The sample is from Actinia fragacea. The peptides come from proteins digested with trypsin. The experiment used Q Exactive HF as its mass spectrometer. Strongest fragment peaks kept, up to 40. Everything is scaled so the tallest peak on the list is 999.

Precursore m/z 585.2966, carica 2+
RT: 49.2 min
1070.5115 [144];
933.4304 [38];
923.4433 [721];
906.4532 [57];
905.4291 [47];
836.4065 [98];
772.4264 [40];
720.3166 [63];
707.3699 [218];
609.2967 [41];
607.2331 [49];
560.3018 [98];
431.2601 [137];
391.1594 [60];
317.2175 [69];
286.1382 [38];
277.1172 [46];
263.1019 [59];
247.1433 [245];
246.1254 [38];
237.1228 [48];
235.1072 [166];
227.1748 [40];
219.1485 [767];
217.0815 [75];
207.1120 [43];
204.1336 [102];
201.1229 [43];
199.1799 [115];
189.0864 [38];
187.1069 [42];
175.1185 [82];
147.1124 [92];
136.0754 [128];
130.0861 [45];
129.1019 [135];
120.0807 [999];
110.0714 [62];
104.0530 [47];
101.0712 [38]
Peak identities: immonium F at 120.08 | a2 at 219.15 | y8 at 923.44 | b2 at 247.14 | y6 at 707.37 | internal FS at 235.11 | y9 at 1070.51 | y4 at 431.26 | y1-H2O at 129.10 | y2 at 204.13 | y5 at 560.30 | y7 at 836.41 | y1 at 147.11 | internal SE at 217.08 | y3 at 317.22 | internal FEN at 391.16 | y8-H2O at 905.43 | internal EF at 277.12 | y1-NH3 at 130.09 | internal FS-CO at 207.11 | y2-NH3 at 187.11 | internal SE-CO at 189.09
Sequence: VFSEFENLGK
Probability: 0.99
Monoisotopic mass: 1168.5764 Da
Mass error: +1.9 ppm
Matched intensity: 81%
Bond coverage: 9 of 9
Neutral mass: 1168.579 Da